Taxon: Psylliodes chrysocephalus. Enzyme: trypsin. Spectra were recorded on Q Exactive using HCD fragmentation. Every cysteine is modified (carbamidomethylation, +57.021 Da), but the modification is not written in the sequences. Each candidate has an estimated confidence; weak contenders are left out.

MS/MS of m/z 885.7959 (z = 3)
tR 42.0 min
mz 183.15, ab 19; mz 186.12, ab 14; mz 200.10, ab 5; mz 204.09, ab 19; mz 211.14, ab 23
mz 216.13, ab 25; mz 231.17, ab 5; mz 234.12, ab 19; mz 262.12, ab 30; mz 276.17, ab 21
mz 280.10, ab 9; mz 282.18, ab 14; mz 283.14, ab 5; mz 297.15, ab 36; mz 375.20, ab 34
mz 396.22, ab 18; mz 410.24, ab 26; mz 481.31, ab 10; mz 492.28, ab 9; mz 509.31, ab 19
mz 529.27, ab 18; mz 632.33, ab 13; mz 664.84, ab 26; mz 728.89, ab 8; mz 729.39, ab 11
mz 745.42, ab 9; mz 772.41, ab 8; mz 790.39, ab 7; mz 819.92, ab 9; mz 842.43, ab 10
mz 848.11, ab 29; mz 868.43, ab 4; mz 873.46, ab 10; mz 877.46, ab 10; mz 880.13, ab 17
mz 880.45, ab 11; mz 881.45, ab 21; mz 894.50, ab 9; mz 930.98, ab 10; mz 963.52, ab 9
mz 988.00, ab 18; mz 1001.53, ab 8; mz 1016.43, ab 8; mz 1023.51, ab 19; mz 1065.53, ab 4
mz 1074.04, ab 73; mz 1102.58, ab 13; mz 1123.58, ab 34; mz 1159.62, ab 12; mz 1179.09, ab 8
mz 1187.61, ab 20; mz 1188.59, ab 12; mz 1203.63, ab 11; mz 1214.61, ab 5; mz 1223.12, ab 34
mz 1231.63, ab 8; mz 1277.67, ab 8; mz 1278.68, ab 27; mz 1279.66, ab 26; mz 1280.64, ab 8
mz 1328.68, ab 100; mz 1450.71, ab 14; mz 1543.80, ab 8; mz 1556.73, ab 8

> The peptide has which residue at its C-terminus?
R, arginine.

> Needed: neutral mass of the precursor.
2654.366 Da, which is the difference m/z − 1.00728 multiplied by 3.

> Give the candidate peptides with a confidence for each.
LPAQVTANVSMSKPETQQLNLETR (0.99)

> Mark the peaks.
183.15 → a(2)+
200.10 → internal AQ
211.14 → b(2)+
216.13 → internal SK
276.17 → y(2)+
282.18 → b(3)+
297.15 → internal PAQ
396.22 → internal PAQV
410.24 → b(4)+
481.31 → a(5)+
492.28 → b(5)-NH3+
509.31 → b(5)+
632.33 → y(5)+
664.84 → y(11)++
728.89 → y(12)++
729.39 → y(12)++ iso1
745.42 → y(6)+
772.41 → y(13)++
848.11 → y(23)+++
873.46 → y(7)+
880.13 → p-NH3+++
881.45 → y(15)++
894.50 → b(9)+
930.98 → y(16)++
963.52 → b(10)-H2O+
988.00 → y(17)++
1001.53 → y(8)+
1023.51 → y(18)++
1065.53 → y(19)-NH3++
1074.04 → y(19)++
1102.58 → y(9)+
1123.58 → y(20)++
1179.09 → y(21)-NH3++
1187.61 → y(21)++
1214.61 → y(10)-NH3+
1223.12 → y(22)++
1231.63 → y(10)+
1328.68 → y(11)+
1543.80 → y(13)+